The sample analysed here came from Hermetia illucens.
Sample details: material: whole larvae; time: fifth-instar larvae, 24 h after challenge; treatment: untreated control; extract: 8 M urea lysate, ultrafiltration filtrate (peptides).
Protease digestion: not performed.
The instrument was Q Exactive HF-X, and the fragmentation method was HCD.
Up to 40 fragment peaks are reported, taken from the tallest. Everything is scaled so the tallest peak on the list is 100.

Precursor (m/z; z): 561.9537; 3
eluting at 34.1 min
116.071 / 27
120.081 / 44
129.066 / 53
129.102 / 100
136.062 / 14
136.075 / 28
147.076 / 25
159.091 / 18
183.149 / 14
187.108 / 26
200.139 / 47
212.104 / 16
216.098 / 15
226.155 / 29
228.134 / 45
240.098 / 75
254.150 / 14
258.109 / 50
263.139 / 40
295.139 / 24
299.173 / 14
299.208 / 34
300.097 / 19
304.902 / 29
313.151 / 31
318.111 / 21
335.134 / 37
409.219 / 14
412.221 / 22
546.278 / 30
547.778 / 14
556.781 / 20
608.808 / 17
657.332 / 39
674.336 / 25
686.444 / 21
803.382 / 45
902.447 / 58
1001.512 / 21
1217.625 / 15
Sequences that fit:
* EQLPSQVVEQHYRA, 99%
Theoretical neutral mass: 1682.8376 Da | Explained intensity: 41% | Bond coverage: 9 of 13 | Protein match: Defensin-like peptide 1 (DLP1, W5U533) | Protein's organism: Hermetia illucens | Stretches of unproven order: E1-Q2, S5-Q6, Y12-A14
Peak labels:
  409.219 y3 +YRA
  546.278 y4 +H
  674.336 y5 +Q
  803.382 y6 +E
  902.447 y7 +V
  1001.512 y8 +V
  608.808 y10^2+ +SQ
  657.332 y11^2+ +P
  258.109 b2 +EQ
  556.781 y9-17^2+
  240.098 b2-18
  295.139 internal-PSQ-18
  313.151 internal-PSQ
  412.221 internal-PSQV
  136.075 immonium Y